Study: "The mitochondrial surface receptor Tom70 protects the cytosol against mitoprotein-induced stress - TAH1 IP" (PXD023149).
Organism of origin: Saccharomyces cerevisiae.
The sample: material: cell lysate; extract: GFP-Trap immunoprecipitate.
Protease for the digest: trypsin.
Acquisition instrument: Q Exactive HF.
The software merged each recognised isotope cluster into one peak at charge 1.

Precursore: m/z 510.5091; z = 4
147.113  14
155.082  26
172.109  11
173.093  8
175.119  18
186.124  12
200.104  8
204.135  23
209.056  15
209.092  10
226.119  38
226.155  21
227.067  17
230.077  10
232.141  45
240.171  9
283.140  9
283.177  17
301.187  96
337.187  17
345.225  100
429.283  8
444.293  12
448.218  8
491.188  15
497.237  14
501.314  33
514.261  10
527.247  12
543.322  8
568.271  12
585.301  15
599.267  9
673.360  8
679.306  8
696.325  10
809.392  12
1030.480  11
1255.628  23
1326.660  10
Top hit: (+43.01)-KLNDAQAPKEEDNNKPGK - strong
Elemental formula: C84H139N27O32
Calculated mass: 2038.0079 Da
Precursor error: -0.3 ppm
Explained intensity: 42%
Backbone bonds with an ion: 11 of 17
Protein: Immunoglobulin G-binding protein A (spa, P38507)
Protein's organism: Staphylococcus aureus
Measured neutral mass: 2038.007 Da
Order taken from the database: L2-D4, P8-K9, E10-N13
Annotated peaks:
y1 147.113
b1 172.109
y2-H2O 186.124
y2 204.135
y3-H2O 283.177
y3 301.187
b9+++ 337.187
y4 429.283
b4-NH3 497.237
b4 514.261
y5 543.322
b5-NH3 568.271
b5 585.301
int(PKEED) 599.267
b6-NH3 696.325
y9 1030.480
y11 1255.628
y12 1326.660